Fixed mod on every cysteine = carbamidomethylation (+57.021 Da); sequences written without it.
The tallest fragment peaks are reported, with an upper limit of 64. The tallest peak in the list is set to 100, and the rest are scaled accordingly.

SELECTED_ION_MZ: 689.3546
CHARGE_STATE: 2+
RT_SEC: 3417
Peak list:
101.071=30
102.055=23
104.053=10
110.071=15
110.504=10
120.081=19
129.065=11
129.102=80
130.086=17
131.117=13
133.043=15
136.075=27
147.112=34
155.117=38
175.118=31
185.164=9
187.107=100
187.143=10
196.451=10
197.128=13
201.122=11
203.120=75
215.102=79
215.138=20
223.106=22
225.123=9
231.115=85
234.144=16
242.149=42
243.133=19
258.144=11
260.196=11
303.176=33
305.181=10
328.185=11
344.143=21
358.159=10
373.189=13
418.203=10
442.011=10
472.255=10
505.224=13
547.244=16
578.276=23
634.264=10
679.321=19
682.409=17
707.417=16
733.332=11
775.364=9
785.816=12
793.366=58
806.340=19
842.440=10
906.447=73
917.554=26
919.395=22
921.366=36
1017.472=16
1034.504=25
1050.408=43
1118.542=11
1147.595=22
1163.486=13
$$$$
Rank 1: VMLQINTSGEASK (very high)
Modifications: none
Intensity explained: 41%
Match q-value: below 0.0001
Protein: Pyridoxal phosphate homeostasis protein (PLPBP, A0A671TTM1)
Position in protein: 140-152
Organism: Sparus aurata
Fragment matches: Q immonium = 101.071, E immonium = 102.055, M immonium = 104.053, y1-H2O = 129.102, y1-NH3 = 130.086, y1 = 147.112, a2 = 203.120, b2 = 231.115, y2 = 234.144, y3 = 305.181, MLQ internal = 373.189, b4 = 472.255, y6 = 578.276, y7 = 679.321, y8 = 793.366, y9 = 906.447, y10-NH3 = 1017.472, y10 = 1034.504, y11 = 1147.595
Probable co-eluting peptide: DVEIGEVEGDEGK, 2+, precursor 688.32. Ions: b2 = 215.102, b3 = 344.143, y5 = 505.224, y6 = 634.264, y7 = 733.332, y9 = 919.395

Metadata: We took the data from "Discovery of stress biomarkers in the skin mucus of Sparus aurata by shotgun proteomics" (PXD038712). Sample: Sparus aurata. Recorded for this sample: material: skin mucus; treatment: repeated net-handling. Proteins were proteolysed with trypsin. Instrument: Q Exactive.